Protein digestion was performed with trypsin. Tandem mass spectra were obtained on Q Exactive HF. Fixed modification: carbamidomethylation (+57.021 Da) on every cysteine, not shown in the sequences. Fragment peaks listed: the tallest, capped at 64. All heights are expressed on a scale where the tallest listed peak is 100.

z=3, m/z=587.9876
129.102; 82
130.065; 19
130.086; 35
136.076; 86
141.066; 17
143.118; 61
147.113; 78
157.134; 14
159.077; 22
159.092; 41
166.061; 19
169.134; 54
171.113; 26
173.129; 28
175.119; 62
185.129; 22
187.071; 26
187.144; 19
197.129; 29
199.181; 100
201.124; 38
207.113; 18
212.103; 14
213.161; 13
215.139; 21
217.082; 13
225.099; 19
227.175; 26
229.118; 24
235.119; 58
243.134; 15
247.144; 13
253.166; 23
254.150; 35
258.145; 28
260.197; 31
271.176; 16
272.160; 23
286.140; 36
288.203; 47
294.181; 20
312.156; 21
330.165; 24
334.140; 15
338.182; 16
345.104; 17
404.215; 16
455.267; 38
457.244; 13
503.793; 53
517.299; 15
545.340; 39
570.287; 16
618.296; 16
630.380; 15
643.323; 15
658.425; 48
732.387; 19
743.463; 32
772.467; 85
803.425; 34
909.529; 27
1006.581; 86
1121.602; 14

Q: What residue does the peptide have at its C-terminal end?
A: Arginine [R].

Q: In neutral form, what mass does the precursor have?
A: 1760.941 Da, from (m/z − 1.00728) × 3.

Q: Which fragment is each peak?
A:
175.119: y1
288.203: y2
545.340: y5
658.425: y6
772.467: y7
909.529: y8
455.267: y8^2
1006.581: y9
503.793: y9^2
1121.602: y10
227.175: b2
271.176: y2-NH3
199.181: a2
258.145: LGS internal
286.140: LDG internal

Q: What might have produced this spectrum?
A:
1) ILDGLEDPHNLGSILR, very strong

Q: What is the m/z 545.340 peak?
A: m/z: 545.340 | Ion: y5 | Description: the last 5 residues (GSILR), charge 1+

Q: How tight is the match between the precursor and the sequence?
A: Error -0.6 ppm vs. calculated m/z 587.9880.

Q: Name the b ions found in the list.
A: b2.

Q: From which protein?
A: Putative TrmH family tRNA/rRNA methyltransferase (SAV0531, Q99W72), residues 99 to 114.